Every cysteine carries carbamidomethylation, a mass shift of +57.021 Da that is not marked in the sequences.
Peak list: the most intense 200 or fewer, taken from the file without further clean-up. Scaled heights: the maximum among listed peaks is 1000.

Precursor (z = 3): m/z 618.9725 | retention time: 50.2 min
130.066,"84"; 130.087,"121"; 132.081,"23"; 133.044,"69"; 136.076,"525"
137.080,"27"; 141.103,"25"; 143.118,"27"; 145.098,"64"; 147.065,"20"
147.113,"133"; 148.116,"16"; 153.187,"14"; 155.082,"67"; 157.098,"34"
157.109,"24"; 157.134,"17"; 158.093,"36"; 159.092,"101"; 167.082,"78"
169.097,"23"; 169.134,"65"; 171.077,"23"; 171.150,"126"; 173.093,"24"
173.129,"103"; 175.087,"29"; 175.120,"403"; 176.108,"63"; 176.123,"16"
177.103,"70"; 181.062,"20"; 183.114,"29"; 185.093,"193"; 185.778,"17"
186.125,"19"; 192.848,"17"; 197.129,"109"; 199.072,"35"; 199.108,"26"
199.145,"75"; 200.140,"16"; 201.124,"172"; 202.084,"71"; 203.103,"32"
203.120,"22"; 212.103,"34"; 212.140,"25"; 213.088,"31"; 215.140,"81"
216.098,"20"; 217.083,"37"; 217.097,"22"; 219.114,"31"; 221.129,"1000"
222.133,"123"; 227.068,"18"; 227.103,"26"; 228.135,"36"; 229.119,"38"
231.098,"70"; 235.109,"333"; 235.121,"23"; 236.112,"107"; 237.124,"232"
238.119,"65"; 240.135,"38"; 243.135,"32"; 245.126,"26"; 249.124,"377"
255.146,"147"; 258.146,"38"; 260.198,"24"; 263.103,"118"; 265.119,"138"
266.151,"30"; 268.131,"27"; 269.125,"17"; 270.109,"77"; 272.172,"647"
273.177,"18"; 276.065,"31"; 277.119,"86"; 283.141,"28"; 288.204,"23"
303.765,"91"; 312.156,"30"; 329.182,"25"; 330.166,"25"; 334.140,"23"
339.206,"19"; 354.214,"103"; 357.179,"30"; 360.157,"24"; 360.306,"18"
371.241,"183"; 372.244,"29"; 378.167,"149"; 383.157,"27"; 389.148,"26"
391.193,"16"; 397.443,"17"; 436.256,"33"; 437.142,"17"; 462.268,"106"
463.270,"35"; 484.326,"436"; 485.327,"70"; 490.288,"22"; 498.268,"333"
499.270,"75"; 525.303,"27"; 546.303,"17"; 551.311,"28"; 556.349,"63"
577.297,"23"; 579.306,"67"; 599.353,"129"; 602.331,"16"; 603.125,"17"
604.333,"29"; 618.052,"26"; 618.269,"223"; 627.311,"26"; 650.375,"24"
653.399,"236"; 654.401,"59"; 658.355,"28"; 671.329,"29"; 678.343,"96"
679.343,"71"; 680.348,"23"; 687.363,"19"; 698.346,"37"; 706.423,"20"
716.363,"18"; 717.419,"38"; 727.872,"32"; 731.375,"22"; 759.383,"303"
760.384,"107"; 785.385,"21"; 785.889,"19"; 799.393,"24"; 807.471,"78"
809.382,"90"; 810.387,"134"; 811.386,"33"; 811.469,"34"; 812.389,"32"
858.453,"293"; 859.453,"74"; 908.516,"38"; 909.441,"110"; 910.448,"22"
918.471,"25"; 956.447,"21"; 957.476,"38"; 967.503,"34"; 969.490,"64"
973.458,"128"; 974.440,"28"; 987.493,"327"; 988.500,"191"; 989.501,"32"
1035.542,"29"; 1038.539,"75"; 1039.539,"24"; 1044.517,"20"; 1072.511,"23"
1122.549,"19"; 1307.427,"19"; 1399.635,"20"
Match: (ac)-AATDLERFPNAEPEPR
Confidence in the match: near certain
Modifications: acetylation on the N-terminus; Calculated mass: 1853.8908 Da; Precursor error: +2.6 ppm; Explained intensity: 18%; Cleavages seen: 11 of 15; Species: Equus caballus; Measured neutral mass: 1853.896 Da; Stretches of unproven order: A1-A2, E6-R7, P9-N10, P13-E14
Identified fragments: 175.120 y1, 272.172 y2, 498.268 y4, 627.311 y5, 698.346 y6, 909.441 y8, 671.329 y11^2, 727.872 y12^2, 785.385 y13^2, 185.093 b2, 799.393 b7, 157.109 y1-H2O, 158.093 y1-NH3, 255.146 y2-NH3, 167.082 b2-H2O, 268.131 b3-H2O, 383.157 b4-H2O, 391.193 b7-H2O^2, 157.098 a2, 258.146 a3, 176.123 y1+i, 273.177 y2+i, 499.270 y4+i, 785.889 y13^2+i, 910.448 y8+i
Likely interfering peptide: TFEVCDLPVR (2+, m/z 618.31): 249.124 b2, 371.241 y3, 378.167 b3, 484.326 y4, 599.353 y5, 759.383 y6, 858.453 y7, 987.493 y8

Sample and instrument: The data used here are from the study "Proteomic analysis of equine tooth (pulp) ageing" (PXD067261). In terms of species, the sample is from Equus caballus. Experimental condition: material: dental pulp of cheek tooth; extract: guanidine hydrochloride extract. The digestion used trypsin. Instrument used: Q Exactive HF.